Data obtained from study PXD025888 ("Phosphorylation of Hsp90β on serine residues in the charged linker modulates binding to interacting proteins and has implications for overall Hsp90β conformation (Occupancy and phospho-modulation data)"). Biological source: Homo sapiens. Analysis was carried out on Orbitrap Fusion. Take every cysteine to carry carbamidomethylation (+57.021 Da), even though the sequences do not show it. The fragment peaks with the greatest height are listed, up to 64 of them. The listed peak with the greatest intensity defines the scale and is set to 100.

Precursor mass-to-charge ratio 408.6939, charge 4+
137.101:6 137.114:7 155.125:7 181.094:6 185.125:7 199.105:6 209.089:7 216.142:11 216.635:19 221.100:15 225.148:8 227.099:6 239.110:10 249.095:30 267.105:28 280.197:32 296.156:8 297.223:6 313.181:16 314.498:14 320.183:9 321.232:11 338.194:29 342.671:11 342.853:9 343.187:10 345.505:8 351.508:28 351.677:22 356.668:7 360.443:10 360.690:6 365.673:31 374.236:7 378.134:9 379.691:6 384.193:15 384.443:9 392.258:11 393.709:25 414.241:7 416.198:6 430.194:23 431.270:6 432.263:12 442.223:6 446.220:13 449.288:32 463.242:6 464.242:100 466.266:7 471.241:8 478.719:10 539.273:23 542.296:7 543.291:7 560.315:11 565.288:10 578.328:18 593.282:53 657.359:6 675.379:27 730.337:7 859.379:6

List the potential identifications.
R[+10.0083]LS[+79.9663]DEHEPEQR[+10.0083]K[+8.0142] (near certain)

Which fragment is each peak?
137.114: y1-H2O; 155.125: y1; 199.105: int(EP-CO); 209.089: int(EP-H2O); 216.635: y3-NH3(2+); 225.148: y3(2+); 227.099: int(EP); 239.110: int(EH-CO); 249.095: int(EH-H2O); 267.105: int(EH); 280.197: b2; 314.498: y7(3+); 321.232: y2; 338.194: y5(2+); 365.673: b6-H3PO4(2+); 384.193: precursor-H3PO4(4+); 384.443: precursor-H3PO4(4+)+i; 393.709: y6-H2O(2+); 430.194: b7-H3PO4(2+); 432.263: y3-NH3; 449.288: y3; 464.242: b4-H3PO4; 471.241: y7(2+); 478.719: b8-H3PO4(2+); 560.315: y4-H2O; 578.328: y4; 593.282: y9(2+); 675.379: y5; 730.337: b6-H3PO4; 859.379: b7-H3PO4

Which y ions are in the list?
y1, y2, y3, y4, y5, y7 and y9.